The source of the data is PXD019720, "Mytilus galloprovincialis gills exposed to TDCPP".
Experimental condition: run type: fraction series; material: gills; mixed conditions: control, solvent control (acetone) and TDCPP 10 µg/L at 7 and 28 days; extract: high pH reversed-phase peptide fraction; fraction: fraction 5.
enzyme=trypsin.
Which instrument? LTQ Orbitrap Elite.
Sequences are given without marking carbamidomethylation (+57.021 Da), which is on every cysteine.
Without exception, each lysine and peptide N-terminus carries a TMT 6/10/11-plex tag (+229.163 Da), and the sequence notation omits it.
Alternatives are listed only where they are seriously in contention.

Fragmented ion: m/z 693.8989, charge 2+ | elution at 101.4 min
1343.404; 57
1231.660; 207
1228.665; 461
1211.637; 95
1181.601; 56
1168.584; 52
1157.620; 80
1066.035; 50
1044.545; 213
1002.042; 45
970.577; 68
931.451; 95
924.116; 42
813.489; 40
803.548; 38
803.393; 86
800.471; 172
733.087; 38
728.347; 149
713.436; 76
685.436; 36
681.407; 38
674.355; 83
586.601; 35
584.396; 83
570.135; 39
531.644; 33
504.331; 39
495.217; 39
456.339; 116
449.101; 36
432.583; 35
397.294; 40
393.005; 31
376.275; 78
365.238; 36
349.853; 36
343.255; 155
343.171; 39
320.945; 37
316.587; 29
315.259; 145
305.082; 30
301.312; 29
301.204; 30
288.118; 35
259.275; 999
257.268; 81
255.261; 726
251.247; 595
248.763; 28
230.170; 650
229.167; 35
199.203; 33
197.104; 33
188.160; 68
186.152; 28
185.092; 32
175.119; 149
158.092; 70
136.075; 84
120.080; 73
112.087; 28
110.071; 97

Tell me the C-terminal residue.
R, arginine.

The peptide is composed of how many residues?
Its length is 11 residues.

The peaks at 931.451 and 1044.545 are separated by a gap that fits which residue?
gap=113.094; residue=leucine or isoleucine (L/I); residue mass=113.084

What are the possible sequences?
ILQESLGGNAR
Confidence: confident, 99%

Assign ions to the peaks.
112.087: immonium R-17, 158.092: y1-17, 175.119: y1, 230.170: whole tag, 315.259: a1, 343.171: y3-17, 343.255: b1, 456.339: b2, 584.396: b3, 674.355: y7, 713.436: b4, 800.471: b5, 803.393: y8, 931.451: y9, 970.577: b7, 1044.545: y10

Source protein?
Kinesin-like protein (MGAL_10B045046, A0A8B6GL53), residues 296 to 306.